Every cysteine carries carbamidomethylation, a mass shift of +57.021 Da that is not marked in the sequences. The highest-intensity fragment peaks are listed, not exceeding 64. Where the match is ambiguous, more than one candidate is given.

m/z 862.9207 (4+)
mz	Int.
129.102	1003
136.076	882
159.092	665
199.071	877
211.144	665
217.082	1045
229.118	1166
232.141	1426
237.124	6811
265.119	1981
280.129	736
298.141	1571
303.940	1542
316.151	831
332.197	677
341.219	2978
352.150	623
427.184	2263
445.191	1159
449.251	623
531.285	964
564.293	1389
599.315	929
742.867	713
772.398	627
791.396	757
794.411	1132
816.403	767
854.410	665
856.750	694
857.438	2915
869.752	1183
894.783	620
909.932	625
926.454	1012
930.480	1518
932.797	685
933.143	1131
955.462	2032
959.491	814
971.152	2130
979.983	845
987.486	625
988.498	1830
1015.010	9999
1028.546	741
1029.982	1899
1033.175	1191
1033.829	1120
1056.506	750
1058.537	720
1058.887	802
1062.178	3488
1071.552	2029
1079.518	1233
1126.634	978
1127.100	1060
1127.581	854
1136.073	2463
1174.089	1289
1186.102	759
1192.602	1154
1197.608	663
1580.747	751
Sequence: TYSWDNAQVILVGNKCDLEDERVVPAEDGR [0.90]
PTMs: only the fixed ones; Molecular formula: C147H230N42O52S; Bonds covered: 13 of 29; Source protein: Ras-related protein Rab-3D (Rab3d, P35276); Measured neutral mass: 3447.654 Da; Residues whose order the peaks leave open: T1-Y2, A7-V9, G13-D17, L18-D20, E21-R22, V23-D28, G29-R30
Interpreted peaks: 136.076 = immonium Y, 159.092 = immonium W, 232.141 = y_2, 237.124 = a_2, 265.119 = b_2, 280.129 = int PAE-H2O, 298.141 = int PAE, 352.150 = b_3, 564.293 = y_10^2, 742.867 = y_13^2, 869.752 = b_22^3, 894.783 = y_24^3, 932.797 = y_25^3, 971.152 = y_26^3, 1029.982 = y_18^2, 1033.175 = y_27^3, 1062.178 = y_28^3, 1079.518 = y_19^2, 1127.581 = y_10, 1136.073 = y_20^2, 1192.602 = y_21^2
Likely interfering peptide: ESVELPLTHPEYYEEMGIKPPK/3 at m/z 862.77, with 217.082 = b_2, 316.151 = b_3, 341.219 = y_3, 445.191 = b_4, 1028.546 = y_9

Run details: The sample analysed here came from Mus musculus. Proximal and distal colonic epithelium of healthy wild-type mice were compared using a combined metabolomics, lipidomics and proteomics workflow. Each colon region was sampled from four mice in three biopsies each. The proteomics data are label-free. Recorded for this sample: genotype: wild type; health: healthy. Enzyme: trypsin. Note that the data were acquired on Q Exactive HF-X with HCD fragmentation.